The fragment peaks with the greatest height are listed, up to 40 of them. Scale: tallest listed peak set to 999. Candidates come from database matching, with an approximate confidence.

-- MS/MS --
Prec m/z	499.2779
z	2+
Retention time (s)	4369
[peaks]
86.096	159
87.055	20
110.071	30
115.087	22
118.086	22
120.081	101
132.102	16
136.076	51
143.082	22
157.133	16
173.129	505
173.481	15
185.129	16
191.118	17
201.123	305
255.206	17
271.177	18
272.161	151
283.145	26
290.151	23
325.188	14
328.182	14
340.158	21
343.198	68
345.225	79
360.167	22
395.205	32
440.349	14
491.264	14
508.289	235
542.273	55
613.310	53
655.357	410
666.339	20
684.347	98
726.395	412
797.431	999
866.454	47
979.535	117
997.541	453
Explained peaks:
mz,ion
86.10,L/I immonium
115.09,int(AA-28)
120.08,F immonium
132.10,y(1)
136.08,Y immonium
143.08,int(AA)
157.13,int(LA-28)
173.13,a(2)
185.13,int(LA)
201.12,b(2)
271.18,y(2)-17
272.16,b(3)
290.15,int(AAF)
325.19,b(4)-18
328.18,y(5)^2
343.20,b(4)
345.23,y(3)
491.26,y(4)-17
508.29,y(4)
655.36,y(5)
726.40,y(6)
797.43,y(7)
866.45,b(8)
Peptide call: SLAAFYGRL, 99%
Modifications: none
Formula: C47H72N12O12
Monoisotopic mass: 996.5393 Da
Precursor mass error: +2.0 ppm
Backbone bonds with an ion: 6 of 8
Protein: Nucleoredoxin (NXN, Q6DKJ4)
Protein's organism: Homo sapiens
Observed mass: 996.541 Da
Order not fixed by the main ion series: S1-L2, G7-R8

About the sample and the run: Origin (species): Homo sapiens. Recorded for this sample: run type: fraction series; strain: SK-N-MC expressing HLA-A*02:01; material: cells; health: Ewing sarcoma; treatment: untreated; extract: HLA class I peptides (bb7.2 immunoprecipitation); fraction: 8. The analysis was done without digesting the sample with a protease. MS instrument: Orbitrap Fusion.